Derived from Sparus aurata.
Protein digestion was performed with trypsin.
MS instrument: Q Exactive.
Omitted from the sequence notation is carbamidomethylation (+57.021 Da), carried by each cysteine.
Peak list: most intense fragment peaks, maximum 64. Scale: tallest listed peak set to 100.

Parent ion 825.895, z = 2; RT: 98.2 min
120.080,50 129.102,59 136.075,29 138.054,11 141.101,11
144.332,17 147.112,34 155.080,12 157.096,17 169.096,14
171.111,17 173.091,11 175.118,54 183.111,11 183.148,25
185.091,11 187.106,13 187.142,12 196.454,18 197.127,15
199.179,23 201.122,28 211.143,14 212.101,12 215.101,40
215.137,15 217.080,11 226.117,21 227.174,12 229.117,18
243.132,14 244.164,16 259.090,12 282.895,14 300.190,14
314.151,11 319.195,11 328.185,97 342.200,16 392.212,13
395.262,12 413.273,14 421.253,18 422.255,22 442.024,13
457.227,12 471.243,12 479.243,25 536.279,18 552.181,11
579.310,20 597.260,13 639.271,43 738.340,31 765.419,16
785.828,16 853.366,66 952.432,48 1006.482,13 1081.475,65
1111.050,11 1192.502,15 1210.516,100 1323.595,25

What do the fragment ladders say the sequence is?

For the precursor at m/z 825.895 in charge state 2+, the neutral mass is 1649.775 Da.

y ladder (C-terminus first), start = water + proton (19.018):
y1 147.112: +128.094 = K
y(n) 392.212: +245.100 = possibly M + N
y(n) 479.243: +87.031 = S
y(n) 639.271: +160.028 = C(+57.02)
y(n) 738.340: +99.069 = V
y(n) 853.366: +115.026 = D
y(n) 952.432: +99.066 = V
y(n) 1081.475: +129.043 = E
y(n) 1210.516: +129.041 = E
y(n) 1323.595: +113.079 = L/I
From the last y ion up to MH+: 327.19 = unidentified residues

Series: b; read from: N-terminus; start: a proton (1.007):
b2 215.101: +214.094 = possibly D + V
b3 328.185: +113.084 = L/I

So far the sequence reads <gap 214.094>LLEEVDVCS<gap 245.100>K, with masses in place of the unread parts. Leu and Ile weigh the same, so both are written L.

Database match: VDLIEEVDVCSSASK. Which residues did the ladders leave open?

214.094 = VD (calculated 214.095)
245.100 = SAS (calculated 245.101)
Peptide mass: 1649.782 Da (calculated).

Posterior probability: 0.99
Annotation: 129.102 = y1-18 | 147.112 = y1 | 187.106 = a2 | 199.179 = int LI-28 | 201.122 = int DL-28 | 215.101 = b2 | 215.137 = int IE-28 | 227.174 = int LI | 229.117 = int DL | 243.132 = int IE | 259.090 = int EE | 300.190 = a3 | 328.185 = b3 | 342.200 = int DLI | 392.212 = y4 | 471.243 = int DLIE | 479.243 = y5 | 639.271 = y6 | 738.340 = y7 | 853.366 = y8 | 952.432 = y9 | 1081.475 = y10 | 1192.502 = y11-18 | 1210.516 = y11 | 1323.595 = y12